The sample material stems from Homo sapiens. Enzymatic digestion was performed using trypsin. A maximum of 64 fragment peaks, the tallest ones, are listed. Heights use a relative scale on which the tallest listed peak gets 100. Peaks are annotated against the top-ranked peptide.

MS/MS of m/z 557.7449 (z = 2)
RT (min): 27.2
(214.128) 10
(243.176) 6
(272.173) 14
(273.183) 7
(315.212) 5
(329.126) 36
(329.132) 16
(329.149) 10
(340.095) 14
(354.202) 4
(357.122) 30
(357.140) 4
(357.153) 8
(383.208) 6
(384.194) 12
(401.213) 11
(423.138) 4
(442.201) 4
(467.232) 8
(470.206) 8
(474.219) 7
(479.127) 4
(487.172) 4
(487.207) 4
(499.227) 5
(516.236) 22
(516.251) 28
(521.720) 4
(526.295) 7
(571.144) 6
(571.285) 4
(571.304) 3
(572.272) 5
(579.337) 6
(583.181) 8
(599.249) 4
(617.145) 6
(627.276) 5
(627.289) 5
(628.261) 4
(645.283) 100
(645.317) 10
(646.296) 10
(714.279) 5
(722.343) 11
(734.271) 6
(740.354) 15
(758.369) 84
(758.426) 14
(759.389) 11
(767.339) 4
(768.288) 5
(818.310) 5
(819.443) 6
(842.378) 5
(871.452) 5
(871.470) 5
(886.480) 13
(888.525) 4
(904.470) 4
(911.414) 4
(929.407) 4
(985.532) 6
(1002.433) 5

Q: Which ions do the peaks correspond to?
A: [(645.283, "y(5)"), (758.369, "y(6)"), (329.126, "a(2)"), (357.122, "b(2)"), (740.354, "y(6)-H2O"), (272.173, "y(2)"), (401.213, "y(3)"), (470.206, "b(3)"), (383.208, "y(3)-H2O"), (627.276, "y(5)-H2O"), (714.279, "b(5)"), (871.452, "y(7)"), (487.207, "LEDE internal"), (628.261, "y(5)-NH3"), (599.249, "b(4)")]

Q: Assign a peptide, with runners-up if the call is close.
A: Y[Phospho]LLEDEPR (99%)

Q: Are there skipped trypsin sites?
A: No site was missed.

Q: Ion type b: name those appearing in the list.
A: b2, b3, b4 and b5.